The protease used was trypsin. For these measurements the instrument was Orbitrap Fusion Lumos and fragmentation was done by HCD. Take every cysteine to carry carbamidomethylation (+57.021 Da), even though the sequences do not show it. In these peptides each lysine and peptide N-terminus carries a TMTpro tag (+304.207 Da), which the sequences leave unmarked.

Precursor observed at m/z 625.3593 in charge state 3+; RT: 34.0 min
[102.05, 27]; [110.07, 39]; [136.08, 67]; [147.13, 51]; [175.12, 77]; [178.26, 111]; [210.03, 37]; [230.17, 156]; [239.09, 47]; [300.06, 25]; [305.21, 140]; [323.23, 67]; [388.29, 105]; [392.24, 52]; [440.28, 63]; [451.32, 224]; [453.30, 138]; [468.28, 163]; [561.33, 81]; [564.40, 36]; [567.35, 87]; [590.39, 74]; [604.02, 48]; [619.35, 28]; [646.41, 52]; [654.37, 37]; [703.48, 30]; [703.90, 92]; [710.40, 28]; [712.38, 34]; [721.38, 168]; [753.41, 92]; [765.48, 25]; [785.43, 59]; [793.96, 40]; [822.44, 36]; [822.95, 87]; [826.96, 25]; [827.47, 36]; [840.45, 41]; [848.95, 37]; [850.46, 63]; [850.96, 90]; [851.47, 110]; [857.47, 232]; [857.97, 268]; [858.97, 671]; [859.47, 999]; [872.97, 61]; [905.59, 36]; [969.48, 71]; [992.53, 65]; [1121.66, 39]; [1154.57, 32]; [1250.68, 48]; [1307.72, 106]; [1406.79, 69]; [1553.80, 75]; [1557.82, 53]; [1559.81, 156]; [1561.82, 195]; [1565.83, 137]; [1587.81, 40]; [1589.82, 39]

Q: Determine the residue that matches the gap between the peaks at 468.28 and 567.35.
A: Peak-to-peak difference 99.07; matches valine (V), residue mass 99.07.

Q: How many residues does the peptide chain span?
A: Peptide length = 11 residues.

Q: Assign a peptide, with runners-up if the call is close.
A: {"YVGESEANIRK": 0.99}

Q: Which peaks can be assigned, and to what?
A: 451.32 = y1 +K, 905.59 = y5, 453.30 = y5(2+), 1121.66 = y7 +SE, 561.33 = y7(2+), 1307.72 = y9 +GE, 654.37 = y9(2+), 1406.79 = y10 +V, 703.90 = y10(2+), 468.28 = b1 +Y, 567.35 = b2 +V, 753.41 = b4 +GE, 840.45 = b5 +S, 969.48 = b6 +E, 1154.57 = b8 +AN, 712.38 = b10(2+) +IR, 590.39 = y2-17, 703.48 = y3-17, 822.44 = b5-18, 440.28 = a1, 619.35 = p-18(3+), 102.05 = Imm-E, 136.08 = Imm-Y, 305.21 = intact tag

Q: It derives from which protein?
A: Vesicle-fusing ATPase (Nsf, P46460), residues 294 to 304.

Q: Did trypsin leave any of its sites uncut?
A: The enzyme failed to cut after R10, giving a count of 1.